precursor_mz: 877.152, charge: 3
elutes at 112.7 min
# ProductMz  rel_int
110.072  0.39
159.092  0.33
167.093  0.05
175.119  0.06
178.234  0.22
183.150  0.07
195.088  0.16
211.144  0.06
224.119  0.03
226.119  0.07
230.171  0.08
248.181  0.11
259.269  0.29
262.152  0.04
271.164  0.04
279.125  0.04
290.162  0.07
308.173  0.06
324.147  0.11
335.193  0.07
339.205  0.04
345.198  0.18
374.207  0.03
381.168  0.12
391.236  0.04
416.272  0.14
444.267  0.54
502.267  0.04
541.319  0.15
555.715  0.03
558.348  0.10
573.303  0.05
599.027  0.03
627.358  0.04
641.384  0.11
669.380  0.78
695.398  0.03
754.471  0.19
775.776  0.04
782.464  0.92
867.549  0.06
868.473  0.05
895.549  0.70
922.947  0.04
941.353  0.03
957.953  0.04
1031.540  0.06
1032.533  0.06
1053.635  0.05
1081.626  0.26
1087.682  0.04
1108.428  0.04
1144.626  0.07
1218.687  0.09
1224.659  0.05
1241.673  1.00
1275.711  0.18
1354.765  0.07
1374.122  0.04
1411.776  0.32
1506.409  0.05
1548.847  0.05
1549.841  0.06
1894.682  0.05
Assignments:
1241.673 → y10
782.464 → b5
669.380 → b4
895.549 → b6
444.267 → b2
110.072 → imm H
159.092 → imm W
1411.776 → y12
1081.626 → b7
754.471 → a5
1275.711 → b9
345.198 → b1
195.088 → internal HG
541.319 → b3
416.272 → a2
381.168 → internal WHG
324.147 → internal WH
641.384 → a4
1218.687 → b8
230.171 → cleaved tag
335.193 → y5^2
226.119 → internal PQ
1354.765 → y11
183.150 → internal LP-28
1144.626 → y9
867.549 → a6
1031.540 → y8
175.119 → y1
1549.841 → y13 M+1
211.144 → internal LP
308.173 → internal HGL
1548.847 → y13
573.303 → internal PLYQA
868.473 → y7
1224.659 → y10-17
1053.635 → a7
167.093 → internal HG-28
339.205 → internal PQL
262.152 → y2
502.267 → internal PLYQ
374.207 → internal PLY
Possible sequences:
  (+229.16)-DVPQLIWHGLPLYQAFLFSR (0.99)
Modified residues: a TMT 6/10/11-plex tag on the N-terminus
Share of listed intensity explained: 84%
Cleavages seen: 16 of 19
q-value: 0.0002
Protein: Pyruvate dehydrogenase E1 component subunit alpha (pdhA, P21881)
Location: 107-126
Organism: Bacillus subtilis
Order not fixed by the main ion series: Q14-A15, F16-F18

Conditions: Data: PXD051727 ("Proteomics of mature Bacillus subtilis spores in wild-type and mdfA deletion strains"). Sample organism: Bacillus subtilis PY79. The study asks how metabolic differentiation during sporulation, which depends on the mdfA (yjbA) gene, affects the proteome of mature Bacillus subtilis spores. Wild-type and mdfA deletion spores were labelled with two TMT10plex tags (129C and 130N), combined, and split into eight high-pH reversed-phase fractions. Experimental condition: strain: PY79; material: mature spores; extract: high pH reversed-phase peptide fraction; fraction: 8. Peptides were produced with trypsin as the protease. Data acquired on Orbitrap Fusion.